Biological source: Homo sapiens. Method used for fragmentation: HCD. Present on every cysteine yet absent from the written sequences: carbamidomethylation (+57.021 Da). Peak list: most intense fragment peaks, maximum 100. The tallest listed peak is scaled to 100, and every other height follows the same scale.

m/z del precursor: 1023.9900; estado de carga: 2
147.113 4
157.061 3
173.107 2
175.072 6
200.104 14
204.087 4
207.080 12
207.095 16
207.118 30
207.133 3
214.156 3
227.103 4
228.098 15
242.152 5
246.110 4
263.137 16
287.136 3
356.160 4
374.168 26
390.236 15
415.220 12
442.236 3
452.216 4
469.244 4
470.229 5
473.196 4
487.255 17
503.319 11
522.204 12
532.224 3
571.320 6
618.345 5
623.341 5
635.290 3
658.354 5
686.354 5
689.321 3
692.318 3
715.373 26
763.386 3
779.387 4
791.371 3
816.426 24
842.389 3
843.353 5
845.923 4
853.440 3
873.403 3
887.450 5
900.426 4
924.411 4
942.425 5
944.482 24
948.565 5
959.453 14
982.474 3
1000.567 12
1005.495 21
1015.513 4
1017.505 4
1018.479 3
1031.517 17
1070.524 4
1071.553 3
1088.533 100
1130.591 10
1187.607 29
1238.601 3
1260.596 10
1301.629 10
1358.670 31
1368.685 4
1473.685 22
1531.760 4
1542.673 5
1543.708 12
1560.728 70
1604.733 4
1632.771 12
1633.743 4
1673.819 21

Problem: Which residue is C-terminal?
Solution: L/I (leucine or isoleucine).

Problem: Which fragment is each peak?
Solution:
157.061	b2-H2O
175.072	b2
200.104	internal AQ
214.156	internal QL-CO
227.103	internal PE
228.098	b3-H2O
242.152	internal QL
246.110	b3
287.136	internal SAQ
356.160	b4-H2O
374.168	b4
415.220	y4
469.244	b5-H2O
470.229	b5-NH3
487.255	b5
571.320	y5
658.354	y6
689.321	b7
715.373	y7
816.426	y8
843.353	b9-NH3
887.450	y9
942.425	b10-NH3
944.482	y10
959.453	b10
1031.517	y11
1070.524	y12-H2O
1088.533	y12
1187.607	y13
1301.629	y14
1358.670	y15
1473.685	y16
1543.708	y17-NH3
1560.728	y17
1632.771	b18
1673.819	y18

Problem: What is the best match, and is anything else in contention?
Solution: SSAQLSDGNVGSGATGSRPEGL
Assignment confidence: 0.99
Competing matches: none

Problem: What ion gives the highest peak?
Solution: m/z 1088.533 is labelled y12, which refers to the last 12 residues (GSGATGSRPEGL), charge 1+.

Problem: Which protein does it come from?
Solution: Zinc finger protein 185 (ZNF185, O15231), residues 341 to 362.